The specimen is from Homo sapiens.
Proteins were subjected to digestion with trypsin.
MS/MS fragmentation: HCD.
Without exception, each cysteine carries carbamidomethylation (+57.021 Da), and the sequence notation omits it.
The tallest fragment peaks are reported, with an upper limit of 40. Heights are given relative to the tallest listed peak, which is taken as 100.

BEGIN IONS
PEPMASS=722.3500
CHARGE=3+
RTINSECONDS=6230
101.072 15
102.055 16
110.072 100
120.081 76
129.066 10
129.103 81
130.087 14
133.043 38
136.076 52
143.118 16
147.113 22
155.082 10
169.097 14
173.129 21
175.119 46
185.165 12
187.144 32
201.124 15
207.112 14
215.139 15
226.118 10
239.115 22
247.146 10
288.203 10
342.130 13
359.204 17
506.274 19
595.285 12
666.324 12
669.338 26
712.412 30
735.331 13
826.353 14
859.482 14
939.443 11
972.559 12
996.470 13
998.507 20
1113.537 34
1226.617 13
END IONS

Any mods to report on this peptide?
Yes. To be listed: deamidation on N11.

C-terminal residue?
The residue is arginine (R).

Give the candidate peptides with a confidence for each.
  HTLDGAACLLN[+0.9840]SNKYFPSR: high

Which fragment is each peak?
- 110.07: H immonium
- 120.08: F immonium
- 136.08: Y immonium
- 175.12: y1
- 133.04: C(cam) immonium
- 1113.54: y9
- 187.14: TL-CO internal
- 669.34: y5
- 239.12: b2
- 998.51: y8
- 506.27: y4
- 359.20: y3
- 215.14: TL internal
- 101.07: GA-CO internal
- 826.35: b8
- 1226.62: y10
- 666.32: b7
- 595.29: b6
- 939.44: b9
- 129.07: GA internal

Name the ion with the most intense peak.
m/z: 110.072 | Ion: H immonium | Description: the immonium ion of histidine

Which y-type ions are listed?
y1, y3, y4, y5, y8, y9 and y10.